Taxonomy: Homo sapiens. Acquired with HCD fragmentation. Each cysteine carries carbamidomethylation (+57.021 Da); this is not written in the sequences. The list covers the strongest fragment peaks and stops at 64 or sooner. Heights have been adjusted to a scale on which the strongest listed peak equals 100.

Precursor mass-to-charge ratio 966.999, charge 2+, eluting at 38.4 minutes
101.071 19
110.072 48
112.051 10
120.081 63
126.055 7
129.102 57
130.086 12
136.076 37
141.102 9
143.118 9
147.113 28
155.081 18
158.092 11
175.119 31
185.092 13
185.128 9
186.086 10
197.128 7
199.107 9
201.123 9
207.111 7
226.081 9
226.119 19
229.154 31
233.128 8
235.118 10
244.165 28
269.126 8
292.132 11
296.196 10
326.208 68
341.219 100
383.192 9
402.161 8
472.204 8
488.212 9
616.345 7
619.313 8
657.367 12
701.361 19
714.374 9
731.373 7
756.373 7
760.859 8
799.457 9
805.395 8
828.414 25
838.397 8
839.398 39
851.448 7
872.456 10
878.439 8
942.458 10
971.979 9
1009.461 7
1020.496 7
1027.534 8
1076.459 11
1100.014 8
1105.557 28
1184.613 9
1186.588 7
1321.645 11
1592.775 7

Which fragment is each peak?
341.22 [y3], 120.08 [immonium F], 129.10 [y1-H2O], 110.07 [immonium H], 147.11 [y1], 1105.56 [b11], 244.17 [y2], 828.41 [y7], 101.07 [immonium Q], 226.12 [internal-PAG], 185.09 [b2], 130.09 [y1-NH3], 1321.65 [y11], 942.46 [y8], 1184.61 [y10], 488.21 [internal-PN(deam)FQ], 878.44 [b9], 731.37 [y6], 1592.78 [b15], 616.35 [y5]

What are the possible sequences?
SPAGSIVHELNPN(deam)FQPPK [probable, 95%]

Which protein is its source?
Asparagine--tRNA ligase, cytoplasmic (NARS1, O43776), residues 368 to 385.